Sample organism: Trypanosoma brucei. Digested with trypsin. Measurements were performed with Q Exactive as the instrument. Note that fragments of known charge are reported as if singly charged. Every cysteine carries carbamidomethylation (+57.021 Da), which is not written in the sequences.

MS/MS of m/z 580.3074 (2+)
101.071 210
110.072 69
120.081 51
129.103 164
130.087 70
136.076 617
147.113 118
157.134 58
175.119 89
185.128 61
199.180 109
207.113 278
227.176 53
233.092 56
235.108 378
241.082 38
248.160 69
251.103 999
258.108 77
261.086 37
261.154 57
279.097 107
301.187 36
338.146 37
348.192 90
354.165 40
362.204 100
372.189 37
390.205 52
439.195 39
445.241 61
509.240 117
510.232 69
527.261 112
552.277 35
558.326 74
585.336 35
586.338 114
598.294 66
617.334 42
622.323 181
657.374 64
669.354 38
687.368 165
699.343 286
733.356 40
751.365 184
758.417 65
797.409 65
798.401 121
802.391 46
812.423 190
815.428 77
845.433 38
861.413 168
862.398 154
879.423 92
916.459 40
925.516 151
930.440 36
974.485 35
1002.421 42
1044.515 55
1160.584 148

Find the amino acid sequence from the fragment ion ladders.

The uncharged mass of the precursor at m/z 580.3074 (2+) is 1158.600 Da.

y series, read from the C-terminus, beginning at water plus a proton (19.018):
y1 147.113: +128.095 = K
y2 261.154: +114.041 = N
y3 390.205: +129.051 = E
y4 527.261: +137.056 = H
y5 598.294: +71.033 = A
y6 699.343: +101.049 = T
y7 812.423: +113.080 = L/I
y8 925.516: +113.093 = L/I
Step from the last y ion to MH+: 234.09 = possibly A + Y, or F + S (order not shown)

b ladder as read from the N-terminus, with a proton (1.007) as the base:
b2 235.108: +234.101 = possibly A + Y, or F + S, or H + P (order not shown)
b3 348.192: +113.084 = L/I

Reading, N- to C-terminus: (234.101 Da)LLTAHENK (unresolved stretches are given as masses). Mass does not tell L from I, so L stands for either.

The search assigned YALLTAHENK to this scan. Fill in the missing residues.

Gap 234.101 -> YA (234.100)
The whole peptide comes to 1158.603 Da, against 1158.600 measured.

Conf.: firm
Fragment matches:
136.076 → imm Y
235.108 → b2
699.343 → y6
207.113 → a2
812.423 → y7
129.103 → y1-H2O
925.516 → y8
147.113 → y1
509.240 → y4-H2O
527.261 → y4
348.192 → b3
130.087 → y1-NH3
110.072 → imm H
510.232 → y4-NH3
598.294 → y5
261.154 → y2
390.205 → y3
439.195 → TAHE internal
372.189 → y3-H2O
338.146 → AHE internal